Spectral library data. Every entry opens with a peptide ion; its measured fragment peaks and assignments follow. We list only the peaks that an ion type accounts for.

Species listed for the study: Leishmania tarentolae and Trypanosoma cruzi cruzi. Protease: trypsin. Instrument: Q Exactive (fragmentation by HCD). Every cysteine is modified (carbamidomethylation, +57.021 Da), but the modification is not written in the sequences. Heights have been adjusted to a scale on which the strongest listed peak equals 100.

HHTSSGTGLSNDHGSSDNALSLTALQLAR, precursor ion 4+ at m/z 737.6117
[1085.667, 12] "y10"
[1031.941, 7] "b21++"
[1022.936, 18] "b21-H2O++"
[988.429, 10] "b20++"
[972.584, 69] "y9"
[954.579, 12] "y9-H2O"
[931.891, 36] "b19++"
[896.360, 16] "b18++"
[887.868, 7] "b18-NH3++"
[885.550, 20] "y8"
[839.350, 7] "b17++"
[772.467, 100] "y7"
[765.338, 8] "b8"
[708.311, 5] "b7"
[703.343, 17] "y28++++"
[671.421, 66] "y6"
[621.596, 12] "b19+++"
[600.383, 63] "y5"
[487.300, 43] "y4"
[470.266, 7] "y4-NH3"
[359.239, 20] "y3"
[313.188, 7] "int(ALQ)"
[302.170, 6] "int(SLT)"
[284.160, 14] "int(SLT-H2O)"
[275.125, 46] "b2"
[246.156, 16] "y2"
[215.138, 8] "int(LT)"
Match confidence: firm